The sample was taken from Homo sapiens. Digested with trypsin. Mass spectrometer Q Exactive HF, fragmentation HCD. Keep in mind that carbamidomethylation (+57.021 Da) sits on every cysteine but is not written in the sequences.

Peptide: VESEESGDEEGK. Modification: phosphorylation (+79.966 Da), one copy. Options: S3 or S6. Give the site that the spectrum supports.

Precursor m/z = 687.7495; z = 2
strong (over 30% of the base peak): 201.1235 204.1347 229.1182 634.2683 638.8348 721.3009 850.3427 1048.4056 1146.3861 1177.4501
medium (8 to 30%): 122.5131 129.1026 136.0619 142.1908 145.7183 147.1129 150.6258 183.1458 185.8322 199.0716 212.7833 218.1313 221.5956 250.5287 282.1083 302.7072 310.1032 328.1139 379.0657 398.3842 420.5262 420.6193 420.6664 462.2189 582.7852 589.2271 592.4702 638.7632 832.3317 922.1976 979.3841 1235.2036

For y7+ at 721.3009, y8+ at 850.3427 and y9+ at 979.3841, S3 gives a match and placement on S6 gives none. Answer: S3 (VES[Phospho]EESGDEEGK).

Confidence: 99%
Interpreted peaks: 147.1129: y1+, 204.1347: y2+, 462.2189: y4+, 634.2683: y6+, 721.3009: y7+, 850.3427: y8+, 979.3841: y9+, 1146.3861: y10+, 229.1182: b2+, 129.1026: y1-H2O+, 832.3317: y8-H2O+, 1048.4056: y10-H3PO4+, 1177.4501: y11-H3PO4+, 589.2271: y11-H3PO4++, 201.1235: a2+, 638.7632: precursor-H3PO4++